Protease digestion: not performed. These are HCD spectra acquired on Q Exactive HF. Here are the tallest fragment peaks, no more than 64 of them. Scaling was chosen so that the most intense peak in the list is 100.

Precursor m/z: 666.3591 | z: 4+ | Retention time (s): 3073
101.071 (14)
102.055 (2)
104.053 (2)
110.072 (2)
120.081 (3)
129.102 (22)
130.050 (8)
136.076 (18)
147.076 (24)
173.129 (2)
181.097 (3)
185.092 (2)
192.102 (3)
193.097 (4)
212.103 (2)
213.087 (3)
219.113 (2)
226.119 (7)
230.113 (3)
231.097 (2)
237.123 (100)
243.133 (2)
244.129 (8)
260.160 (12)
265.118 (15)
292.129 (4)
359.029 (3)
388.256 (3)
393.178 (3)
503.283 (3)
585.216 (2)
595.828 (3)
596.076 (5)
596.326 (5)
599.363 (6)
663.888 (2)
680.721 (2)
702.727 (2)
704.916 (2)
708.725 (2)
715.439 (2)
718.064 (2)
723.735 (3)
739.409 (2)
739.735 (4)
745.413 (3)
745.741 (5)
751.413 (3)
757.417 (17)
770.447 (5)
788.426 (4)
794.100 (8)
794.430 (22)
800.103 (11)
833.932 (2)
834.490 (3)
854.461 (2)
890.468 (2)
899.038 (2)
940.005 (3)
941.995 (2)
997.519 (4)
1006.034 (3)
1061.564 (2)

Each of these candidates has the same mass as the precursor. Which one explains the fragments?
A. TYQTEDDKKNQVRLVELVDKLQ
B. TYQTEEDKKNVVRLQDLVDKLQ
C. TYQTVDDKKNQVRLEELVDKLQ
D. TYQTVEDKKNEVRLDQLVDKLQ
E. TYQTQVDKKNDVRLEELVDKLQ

The answer is B. Count of matched b and y ions: 12 for A, 16 for B, 11 for C, 12 for D and 11 for E.

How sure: secure, 99%
What each peak is: Imm-Q (101.071), Imm-E (102.055), y1-NH3 (130.050), Imm-Y (136.076), y1 (147.076), int QT-H2O (212.103), int TE-H2O (213.087), int QT (230.113), int TE (231.097), a2 (237.123), y2-NH3 (243.133), int DK (244.129), y2 (260.160), b2 (265.118), int YQ (292.129), y3 (388.256), b3 (393.178), y4 (503.283), y15 3+ (599.363), y11 2+ (663.888), y17 3+ (680.721), y12-NH3 2+ (704.916), y6 (715.439), y18 3+ (723.735), y19 3+ (757.417), y13 2+ (770.447), y20 3+ (800.103), y14 2+ (834.490), y21 3+ (854.461)